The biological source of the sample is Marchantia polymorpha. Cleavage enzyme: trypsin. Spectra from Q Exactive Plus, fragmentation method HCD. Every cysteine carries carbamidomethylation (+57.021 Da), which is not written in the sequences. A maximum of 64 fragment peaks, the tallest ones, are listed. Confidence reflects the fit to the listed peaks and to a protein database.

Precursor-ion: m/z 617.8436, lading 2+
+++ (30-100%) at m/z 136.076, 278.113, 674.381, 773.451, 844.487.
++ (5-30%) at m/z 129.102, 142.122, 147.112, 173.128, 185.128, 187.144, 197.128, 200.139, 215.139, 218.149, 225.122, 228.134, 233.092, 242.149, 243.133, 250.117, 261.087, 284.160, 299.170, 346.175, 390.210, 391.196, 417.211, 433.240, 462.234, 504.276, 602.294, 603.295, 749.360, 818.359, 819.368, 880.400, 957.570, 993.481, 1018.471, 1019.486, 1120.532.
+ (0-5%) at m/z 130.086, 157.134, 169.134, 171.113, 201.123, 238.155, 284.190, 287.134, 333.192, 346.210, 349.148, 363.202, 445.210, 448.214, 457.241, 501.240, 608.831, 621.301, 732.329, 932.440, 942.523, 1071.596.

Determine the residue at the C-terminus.
It is lysine (K).

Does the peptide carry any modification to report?
None.

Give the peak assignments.
278.11: b2 | 844.49: y9 | 674.38: y7 | 136.08: imm Y | 773.45: y8 | 391.20: b3 | 957.57: y10 | 504.28: y5 | 433.24: y4 | 261.09: b2-NH3 | 129.10: y1-H2O | 462.23: b4 | 250.12: a2 | 228.13: int. NI | 299.17: int. NIA | 147.11: y1 | 218.15: y2 | 200.14: y2-H2O | 242.15: int. GLA | 185.13: int. IA | 130.09: y1-NH3 | 201.12: y2-NH3 | 171.11: int. AV | 157.13: int. IA-CO | 445.21: b4-NH3 | 608.83: p-H2O++ | 346.21: y3 | 363.20: a3 | 287.13: int. ASQ

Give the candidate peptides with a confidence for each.
YNIAVGLASQAK 99%

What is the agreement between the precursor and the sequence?
Theoretical m/z 617.8431; mass error +0.7 ppm.

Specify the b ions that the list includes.
b2, b3 and b4.

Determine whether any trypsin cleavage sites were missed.
Zero missed sites.

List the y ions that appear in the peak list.
y1, y2, y3, y4, y5, y7, y8, y9 and y10.